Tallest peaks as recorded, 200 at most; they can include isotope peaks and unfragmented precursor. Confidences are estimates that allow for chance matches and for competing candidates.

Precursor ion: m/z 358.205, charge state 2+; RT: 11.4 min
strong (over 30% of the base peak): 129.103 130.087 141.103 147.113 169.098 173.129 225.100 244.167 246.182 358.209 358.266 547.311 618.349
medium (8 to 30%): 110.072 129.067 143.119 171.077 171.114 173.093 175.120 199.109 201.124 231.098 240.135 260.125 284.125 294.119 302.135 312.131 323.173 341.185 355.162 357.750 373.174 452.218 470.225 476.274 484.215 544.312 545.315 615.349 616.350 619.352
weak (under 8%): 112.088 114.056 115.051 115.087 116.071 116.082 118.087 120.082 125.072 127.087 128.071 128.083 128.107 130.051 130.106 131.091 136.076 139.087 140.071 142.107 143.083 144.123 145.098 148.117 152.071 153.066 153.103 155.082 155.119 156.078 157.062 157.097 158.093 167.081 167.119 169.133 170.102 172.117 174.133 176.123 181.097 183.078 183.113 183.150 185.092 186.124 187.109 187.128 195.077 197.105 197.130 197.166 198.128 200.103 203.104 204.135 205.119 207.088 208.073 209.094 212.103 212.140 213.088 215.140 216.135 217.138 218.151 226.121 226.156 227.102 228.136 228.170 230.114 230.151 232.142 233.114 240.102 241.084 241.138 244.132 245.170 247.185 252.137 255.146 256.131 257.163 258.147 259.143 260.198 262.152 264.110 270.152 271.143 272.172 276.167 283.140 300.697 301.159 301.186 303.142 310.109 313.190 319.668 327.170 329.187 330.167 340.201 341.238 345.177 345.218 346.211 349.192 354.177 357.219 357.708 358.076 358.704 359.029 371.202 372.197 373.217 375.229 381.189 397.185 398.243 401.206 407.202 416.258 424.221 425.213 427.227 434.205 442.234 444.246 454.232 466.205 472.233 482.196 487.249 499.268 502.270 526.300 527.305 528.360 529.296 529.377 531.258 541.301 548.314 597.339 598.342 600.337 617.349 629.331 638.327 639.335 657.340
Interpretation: PAATEVK [0.99]
Calculated monoisotopic mass: 714.3912 Da
Matched intensity: 38%
Protein: PC4 and SFRS1-interacting protein (PSIP1, O75475)
Location: 183-189
Residues whose order the peaks leave open: none
Fragment matches: 129.103 (y1-H2O); 130.087 (y1-NH3); 130.106 (y1-H2O iso1); 131.091 (y1-NH3 iso1); 141.103 (a2); 142.107 (a2 iso1); 147.113 (y1); 148.117 (y1 iso1); 169.098 (b2); 170.102 (b2 iso1); 212.140 (a3); 226.121 (int AAT-H2O); 228.170 (y2-H2O); 240.135 (b3); 241.138 (b3 iso1); 244.132 (int AAT); 246.182 (y2); 247.185 (y2 iso1); 284.125 (int ATE-H2O); 302.135 (int ATE); 313.190 (a4); 323.173 (b4-H2O); 330.167 (int TEV); 341.185 (b4); 373.174 (int AATE); 375.229 (y3); 401.206 (int ATEV); 442.234 (a5); 452.218 (b5-H2O); 470.225 (b5); 476.274 (y4); 529.296 (y5-H2O); 547.311 (y5); 548.314 (y5 iso1); 600.337 (y6-H2O); 618.349 (y6); 619.352 (y6 iso1)

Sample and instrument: Sample species: Homo sapiens. The protease used was trypsin. How were the spectra acquired? On Q Exactive, using HCD.